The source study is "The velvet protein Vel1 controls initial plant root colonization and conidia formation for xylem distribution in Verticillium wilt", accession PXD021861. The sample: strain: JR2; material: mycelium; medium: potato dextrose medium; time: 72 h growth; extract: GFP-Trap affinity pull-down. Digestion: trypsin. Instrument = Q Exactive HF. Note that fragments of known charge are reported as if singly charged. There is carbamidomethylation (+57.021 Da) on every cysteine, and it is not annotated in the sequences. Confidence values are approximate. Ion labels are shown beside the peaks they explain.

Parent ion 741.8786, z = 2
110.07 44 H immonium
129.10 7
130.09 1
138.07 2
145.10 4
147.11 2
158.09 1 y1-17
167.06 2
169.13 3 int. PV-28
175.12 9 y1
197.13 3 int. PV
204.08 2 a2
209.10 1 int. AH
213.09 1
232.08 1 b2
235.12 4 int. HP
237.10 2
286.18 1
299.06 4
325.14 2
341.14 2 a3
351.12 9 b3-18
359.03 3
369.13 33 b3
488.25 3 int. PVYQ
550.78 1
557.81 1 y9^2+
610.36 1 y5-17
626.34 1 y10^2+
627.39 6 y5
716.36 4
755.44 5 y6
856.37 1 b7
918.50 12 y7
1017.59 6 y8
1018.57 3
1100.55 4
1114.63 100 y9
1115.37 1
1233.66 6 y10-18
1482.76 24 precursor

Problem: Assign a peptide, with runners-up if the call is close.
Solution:
* CAHPVYQPILER, 0.99

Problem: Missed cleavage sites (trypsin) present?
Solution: None present.

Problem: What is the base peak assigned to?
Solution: The peak at m/z 1114.63 is y9: the last 9 residues (PVYQPILER), charge 1+.